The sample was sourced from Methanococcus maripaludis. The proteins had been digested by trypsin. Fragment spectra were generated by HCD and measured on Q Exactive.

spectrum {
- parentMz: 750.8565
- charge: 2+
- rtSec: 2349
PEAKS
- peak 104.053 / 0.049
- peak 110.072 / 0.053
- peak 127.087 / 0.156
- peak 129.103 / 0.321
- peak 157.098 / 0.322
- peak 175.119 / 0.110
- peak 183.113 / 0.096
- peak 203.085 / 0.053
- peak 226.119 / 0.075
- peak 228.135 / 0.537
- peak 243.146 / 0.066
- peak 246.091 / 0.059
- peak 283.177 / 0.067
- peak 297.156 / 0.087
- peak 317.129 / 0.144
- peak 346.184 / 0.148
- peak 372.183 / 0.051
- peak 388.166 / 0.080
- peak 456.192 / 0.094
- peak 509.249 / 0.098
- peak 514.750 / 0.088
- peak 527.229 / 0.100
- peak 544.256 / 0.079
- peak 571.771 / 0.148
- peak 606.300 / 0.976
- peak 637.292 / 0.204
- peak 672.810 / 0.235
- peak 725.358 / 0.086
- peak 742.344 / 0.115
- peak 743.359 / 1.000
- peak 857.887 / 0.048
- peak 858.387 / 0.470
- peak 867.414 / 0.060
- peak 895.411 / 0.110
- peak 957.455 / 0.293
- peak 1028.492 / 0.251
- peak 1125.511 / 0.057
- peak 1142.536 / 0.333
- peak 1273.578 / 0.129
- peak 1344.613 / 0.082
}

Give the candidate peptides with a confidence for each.
#1 GVAMNAVDHPYGGGR, probability 99%

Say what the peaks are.
104.053 immonium M; 110.072 immonium H; 129.103 a2; 157.098 b2; 175.119 y1; 203.085 int. AM; 228.135 b3; 246.091 int. MN; 317.129 int. AMN; 346.184 y4; 372.183 y7++; 388.166 int. AMNA; 456.192 b5-NH3; 509.249 y5; 514.750 y10++; 527.229 b6-NH3; 544.256 b6; 571.771 y11++; 606.300 y6; 637.292 y12++; 672.810 y13++; 742.344 parent-NH3++; 743.359 y7; 858.387 y8; 867.414 a9; 895.411 b9; 957.455 y9; 1028.492 y10; 1125.511 y11-NH3; 1142.536 y11; 1273.578 y12; 1344.613 y13

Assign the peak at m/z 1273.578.
The ion y12 accounts for m/z 1273.578: the last 12 residues (MNAVDHPYGGGR), charge 1+.

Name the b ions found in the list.
b2, b3, b6 and b9.